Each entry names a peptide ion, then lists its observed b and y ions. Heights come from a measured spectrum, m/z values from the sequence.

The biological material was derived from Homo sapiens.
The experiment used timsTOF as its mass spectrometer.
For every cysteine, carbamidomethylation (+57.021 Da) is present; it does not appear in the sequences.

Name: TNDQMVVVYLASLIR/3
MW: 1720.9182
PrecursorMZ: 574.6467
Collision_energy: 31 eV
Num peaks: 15
288.203 21 y2
331.125 44 b3
401.287 29 y3
459.183 34 b4
488.319 27 y4
559.356 100 y5
590.224 53 b5
672.440 50 y6
689.292 26 b6
788.361 30 b7
835.504 41 y7
887.429 35 b8
934.572 42 y8
1033.641 18 y9
1050.492 26 b9

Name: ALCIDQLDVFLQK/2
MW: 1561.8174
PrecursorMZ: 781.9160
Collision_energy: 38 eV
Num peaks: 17
275.171 100 y2
345.159 79 b3
388.255 80 y3
458.243 46 b4
535.324 33 y4
573.270 35 b5
634.392 66 y5
701.329 65 b6
749.419 80 y6
814.413 29 b7
862.503 69 y7
929.440 44 b8
990.562 43 y8
1028.508 61 b9
1105.589 42 y9
1218.673 46 y10
1378.703 25 y11

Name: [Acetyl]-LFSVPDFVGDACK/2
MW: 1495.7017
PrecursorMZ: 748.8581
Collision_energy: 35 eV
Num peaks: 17
303.170 19 b2
307.143 13 y2
378.181 11 y3
390.202 55 b3
489.271 12 b4
550.229 16 y5
586.324 12 b5
649.297 15 y6
701.350 13 b6
796.366 6 y7
848.419 8 b7
911.393 11 y8
947.487 6 b8
1008.445 100 y9
1107.514 18 y10
1194.546 6 y11
1341.614 6 y12

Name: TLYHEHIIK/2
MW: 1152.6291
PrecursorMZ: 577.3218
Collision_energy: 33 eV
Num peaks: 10
260.197 30 y2
373.281 85 y3
510.340 64 y4
639.382 46 y5
644.304 52 b5
776.441 100 y6
781.363 33 b6
894.447 59 b7
939.505 45 y7
1007.531 20 b8

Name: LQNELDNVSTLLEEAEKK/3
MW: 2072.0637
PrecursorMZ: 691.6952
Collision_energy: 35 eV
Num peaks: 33
238.147 8 y4++
242.150 51 b2
275.208 46 y2
356.193 56 b3
404.250 20 y3
423.732 29 y7++
475.287 56 y4
480.274 84 y8++
485.235 25 b4
530.798 36 y9++
574.314 41 y10++
598.320 12 b5
604.330 56 y5
623.848 55 y11++
680.870 54 y12++
713.346 16 b6
733.373 63 y6
738.383 50 y13++
794.925 43 y14++
827.389 55 b7
846.457 100 y7
859.446 27 y15++
916.468 39 y16++
926.458 38 b8
959.541 69 y8
980.497 16 y17++
1060.589 44 y9
1147.620 88 y10
1227.622 11 b11
1246.689 20 y11
1360.732 26 y12
1475.759 13 y13
1588.843 24 y14